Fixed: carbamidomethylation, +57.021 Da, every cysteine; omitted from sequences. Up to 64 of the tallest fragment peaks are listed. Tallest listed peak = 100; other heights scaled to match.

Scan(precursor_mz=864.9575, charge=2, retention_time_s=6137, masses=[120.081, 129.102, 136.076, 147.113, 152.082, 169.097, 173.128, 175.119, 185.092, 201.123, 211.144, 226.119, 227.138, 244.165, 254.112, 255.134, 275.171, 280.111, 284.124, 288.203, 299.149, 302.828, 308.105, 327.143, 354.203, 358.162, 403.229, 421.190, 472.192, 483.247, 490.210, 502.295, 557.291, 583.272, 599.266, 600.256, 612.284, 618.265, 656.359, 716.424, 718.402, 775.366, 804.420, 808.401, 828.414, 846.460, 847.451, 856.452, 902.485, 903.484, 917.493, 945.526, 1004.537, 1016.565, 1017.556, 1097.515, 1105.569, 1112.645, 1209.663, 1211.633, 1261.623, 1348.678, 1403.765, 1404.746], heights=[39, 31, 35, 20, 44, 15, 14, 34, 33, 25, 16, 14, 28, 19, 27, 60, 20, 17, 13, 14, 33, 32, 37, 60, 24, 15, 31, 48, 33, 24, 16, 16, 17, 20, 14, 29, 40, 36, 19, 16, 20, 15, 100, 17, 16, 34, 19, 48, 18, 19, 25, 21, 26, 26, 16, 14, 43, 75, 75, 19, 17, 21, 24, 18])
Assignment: [Delta:H(2)C(2)]-VEVEEITVPEGFVQK, high
Calculated mass: 1727.8982 Da; Order not shown by the fragments: V1-E2, P9-V13
Ion assignments:
y1: 147.113
y2: 275.171
y7: 804.420
y8: 903.484
y9: 1004.537
b2: 255.134
b3: 354.203
b4: 483.247
b5: 612.284
y1-H2O: 129.102
b7-H2O: 808.401
a2: 227.138
parent-NH3²⁺: 856.452
internal PEG: 284.124
internal EVE: 358.162
immonium F: 120.081

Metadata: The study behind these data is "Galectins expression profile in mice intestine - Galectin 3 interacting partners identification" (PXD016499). Source species: Mus musculus. Experimental condition: strain: C57BL/6; material: jejunum enterocytes. The peptides come from proteins digested with trypsin. Frag. method: HCD.